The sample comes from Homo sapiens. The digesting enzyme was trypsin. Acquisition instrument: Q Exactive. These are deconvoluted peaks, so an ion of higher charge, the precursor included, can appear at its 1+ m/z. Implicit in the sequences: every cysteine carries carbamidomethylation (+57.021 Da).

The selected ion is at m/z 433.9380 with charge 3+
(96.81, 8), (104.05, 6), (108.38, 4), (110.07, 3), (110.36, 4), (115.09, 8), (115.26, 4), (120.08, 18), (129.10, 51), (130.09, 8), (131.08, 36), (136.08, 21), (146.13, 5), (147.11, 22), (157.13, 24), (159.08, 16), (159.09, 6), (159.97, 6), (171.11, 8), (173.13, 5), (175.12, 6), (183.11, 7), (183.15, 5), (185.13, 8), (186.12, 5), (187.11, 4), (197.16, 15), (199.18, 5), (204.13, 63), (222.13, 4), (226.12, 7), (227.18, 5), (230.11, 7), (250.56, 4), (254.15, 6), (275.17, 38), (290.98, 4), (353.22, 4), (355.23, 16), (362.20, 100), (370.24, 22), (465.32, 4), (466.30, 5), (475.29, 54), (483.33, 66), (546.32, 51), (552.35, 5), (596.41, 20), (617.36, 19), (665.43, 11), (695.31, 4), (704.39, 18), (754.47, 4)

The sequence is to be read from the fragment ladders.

The precursor m/z of 433.9380 at charge 3+ translates to a neutral mass of 1298.792 Da.

y series from the C-terminal end, starting value H2O + H+ (19.018):
y1 147.11: +128.09 = K
y2 204.13: +57.02 = G
y3 275.17: +71.04 = A
y4 362.20: +87.03 = S
y5 475.29: +113.09 = L/I
y6 546.32: +71.03 = A
y7 617.36: +71.04 = A
y8 704.39: +87.03 = S
Delta mass, final y ion to intact peptide (MH+): 595.41 = residues not identified by this step

b ions read from the N-terminal end; the starting point is a proton (1.007):
b? 370.24: +369.23 = residues not identified by this step
b? 483.33: +113.09 = L/I
b? 596.41: +113.08 = L/I
b? 754.47: +158.06 = possibly A + S, or G + T (order not shown)

Combined: [gap 369.23]LLSAALSAGK. These steps give only the mass of each gap. Mass does not tell L from I, so L stands for either.

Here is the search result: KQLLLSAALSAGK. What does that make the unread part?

KQL weighs 369.238, for the gap of 369.23.
Calculated mass 1298.792 Da; observed 1298.792 Da.

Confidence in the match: very high
Peak assignments:
ion	m/z
b2-H2O 2+	120.08
y1-H2O	129.10
y1-NH3	130.09
internal-SA-CO	131.08
y1	147.11
internal-AL-CO	157.13
internal-SA	159.08
internal-AL	185.13
y2-H2O	186.12
y2-NH3	187.11
internal-LL-CO	199.18
y2	204.13
internal-LL	227.18
internal-SAA	230.11
y3	275.17
b3-NH3	353.22
internal-QLL	355.23
y4	362.20
b3	370.24
b4-H2O	465.32
b4-NH3	466.30
y5	475.29
b4	483.33
y6	546.32
b5	596.41
y7	617.36
b6-H2O	665.43
y8	704.39
b7	754.47